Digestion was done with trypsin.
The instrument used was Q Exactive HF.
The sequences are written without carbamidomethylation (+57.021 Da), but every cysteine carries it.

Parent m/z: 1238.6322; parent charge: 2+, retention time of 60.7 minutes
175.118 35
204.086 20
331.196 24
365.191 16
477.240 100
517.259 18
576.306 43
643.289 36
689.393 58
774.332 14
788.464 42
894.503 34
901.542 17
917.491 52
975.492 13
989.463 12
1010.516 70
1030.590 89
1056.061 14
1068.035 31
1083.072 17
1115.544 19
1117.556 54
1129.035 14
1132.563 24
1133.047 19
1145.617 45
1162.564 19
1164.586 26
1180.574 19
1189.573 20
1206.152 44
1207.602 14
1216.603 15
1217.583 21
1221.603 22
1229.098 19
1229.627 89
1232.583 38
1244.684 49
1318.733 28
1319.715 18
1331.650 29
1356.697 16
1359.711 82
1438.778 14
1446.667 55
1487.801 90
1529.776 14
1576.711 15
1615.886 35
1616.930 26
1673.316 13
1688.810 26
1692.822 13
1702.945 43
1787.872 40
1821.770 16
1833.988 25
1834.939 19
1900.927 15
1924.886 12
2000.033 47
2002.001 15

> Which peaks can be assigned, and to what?
- 175.118: y1 +R
- 477.240: y5
- 576.306: y6 +V
- 689.393: y7 +L
- 788.464: y8 +V
- 901.542: y9 +I
- 1030.590: y10 +E
- 1145.617: y11 +D
- 1244.684: y12 +V
- 1359.711: y13 +D
- 1487.801: y14 +K
- 1615.886: y15 +K
- 1702.945: y16 +S
- 1833.988: y17 +M
- 917.491: y17++
- 1010.516: y19++ +AD
- 1068.035: y20++ +D
- 1132.563: y21++ +E
- 643.289: b6
- 774.332: b7 +M
- 989.463: b9 +SK
- 1117.556: b10 +K
- 1232.583: b11 +D
- 1331.650: b12 +V
- 1446.667: b13 +D
- 1688.810: b15 +EI
- 1787.872: b16 +V
- 1900.927: b17 +L
- 2000.033: b18 +V
- 2002.001: y19-H2O
- 1180.574: y22-NH3++
- 1229.627: precursor-H2O++

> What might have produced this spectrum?
VLEDADMSKKDVDEIVLVGGSTR
Probability: 0.99
Not ruled out: n/a

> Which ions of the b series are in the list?
b6, b7, b9, b10, b11, b12, b13, b15, b16, b17 and b18.

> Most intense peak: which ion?
The ion y5 accounts for m/z 477.240: the last 5 residues (GGSTR), charge 1+.